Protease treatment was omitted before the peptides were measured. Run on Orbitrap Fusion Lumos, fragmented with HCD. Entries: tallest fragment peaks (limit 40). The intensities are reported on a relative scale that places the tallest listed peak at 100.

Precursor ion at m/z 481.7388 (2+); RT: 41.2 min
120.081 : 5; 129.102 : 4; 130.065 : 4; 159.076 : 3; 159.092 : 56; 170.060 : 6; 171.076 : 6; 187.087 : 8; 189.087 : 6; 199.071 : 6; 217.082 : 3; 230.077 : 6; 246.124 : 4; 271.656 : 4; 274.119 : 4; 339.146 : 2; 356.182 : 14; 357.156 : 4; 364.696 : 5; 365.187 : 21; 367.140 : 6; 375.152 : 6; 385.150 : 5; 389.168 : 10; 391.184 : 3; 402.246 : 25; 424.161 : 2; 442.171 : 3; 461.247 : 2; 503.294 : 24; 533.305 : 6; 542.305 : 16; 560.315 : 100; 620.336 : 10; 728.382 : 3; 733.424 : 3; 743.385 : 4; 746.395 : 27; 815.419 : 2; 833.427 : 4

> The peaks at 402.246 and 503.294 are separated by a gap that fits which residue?
Gap of 101.048 observed, consistent with residue mass 101.048 for threonine (T).

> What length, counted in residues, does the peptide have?
Peptide length = 9 residues.

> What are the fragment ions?
y4 402.246 | y5 503.294 | y6 560.315 | y7 746.395 | y8 833.427 | b2 217.082 | y6-H2O 542.305 | y6-H2O^2 271.656 | y7-H2O 728.382 | y7-H2O^2 364.696 | y7-NH3^2 365.187 | y8-H2O 815.419 | b2-H2O 199.071 | b3-H2O 385.150 | b4-H2O 442.171 | a2 189.087 | internal GT 159.076 | internal SW-CO 246.124 | internal SW 274.119 | imm. W 159.092

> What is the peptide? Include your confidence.
ESWGTGRAV (99%)

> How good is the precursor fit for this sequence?
Compared with the calculated m/z (481.7381), the error amounts to +1.4 ppm.

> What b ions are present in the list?
b2.